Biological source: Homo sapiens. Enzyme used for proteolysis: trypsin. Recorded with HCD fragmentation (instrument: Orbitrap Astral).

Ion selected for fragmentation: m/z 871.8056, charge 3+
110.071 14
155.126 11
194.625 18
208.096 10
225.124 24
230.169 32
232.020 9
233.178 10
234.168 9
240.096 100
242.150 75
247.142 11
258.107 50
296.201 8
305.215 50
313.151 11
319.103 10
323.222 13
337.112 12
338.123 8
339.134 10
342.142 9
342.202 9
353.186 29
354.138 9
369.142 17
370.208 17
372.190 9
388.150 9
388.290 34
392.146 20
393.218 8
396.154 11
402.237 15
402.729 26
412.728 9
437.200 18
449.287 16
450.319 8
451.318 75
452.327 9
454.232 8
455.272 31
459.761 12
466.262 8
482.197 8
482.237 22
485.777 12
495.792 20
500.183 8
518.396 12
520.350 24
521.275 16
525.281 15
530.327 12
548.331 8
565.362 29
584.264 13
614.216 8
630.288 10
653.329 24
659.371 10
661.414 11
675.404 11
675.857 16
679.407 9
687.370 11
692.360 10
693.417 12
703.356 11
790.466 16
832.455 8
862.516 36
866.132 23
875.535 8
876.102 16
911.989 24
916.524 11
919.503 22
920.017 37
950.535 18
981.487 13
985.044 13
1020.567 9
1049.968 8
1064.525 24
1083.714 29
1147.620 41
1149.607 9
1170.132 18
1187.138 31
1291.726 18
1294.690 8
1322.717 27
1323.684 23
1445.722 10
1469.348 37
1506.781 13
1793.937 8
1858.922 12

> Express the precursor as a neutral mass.
2612.395 Da, from (m/z − 1.00728) × 3.

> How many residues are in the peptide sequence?
Residue count: 16.

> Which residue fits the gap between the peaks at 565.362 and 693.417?
A residue mass of 128.059, that of glutamine (Q), matches the observed gap of 128.055.

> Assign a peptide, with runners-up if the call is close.
LQQEFEDK[TMTpro]LEVEQQNK[TMTpro]
P(correct): 0.99

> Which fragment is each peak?
451.318 is y1 | 565.362 is y2 | 693.417 is y3 | 950.535 is y5 | 1291.726 is y8 | 862.516 is y9²⁺ | 920.017 is y10²⁺ | 242.150 is b2 | 370.208 is b3 | 1322.717 is b8 | 832.455 is b11²⁺ | 548.331 is y2-NH3 | 402.729 is y4-NH3²⁺ | 225.124 is b2-NH3 | 353.186 is b3-NH3 | 653.329 is b8-NH3²⁺ | 1294.690 is a8 | 866.132 is precursor-NH3³⁺ | 342.202 is int. LEV | 392.146 is int. FED | 790.466 is int. EDK[TMTpro]L | 305.215 is whole tag

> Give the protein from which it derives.
Unconventional myosin-XVIIIa (MYO18A, Q92614), residues 1389 to 1404.

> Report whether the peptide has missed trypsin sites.
After K8; 1 in total.

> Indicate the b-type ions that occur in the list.
b2, b3, b8 and b11.

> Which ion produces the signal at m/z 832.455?
For m/z 832.455, the assignment is b11²⁺: the first 11 residues (LQQEFEDKLEV), charge 2+.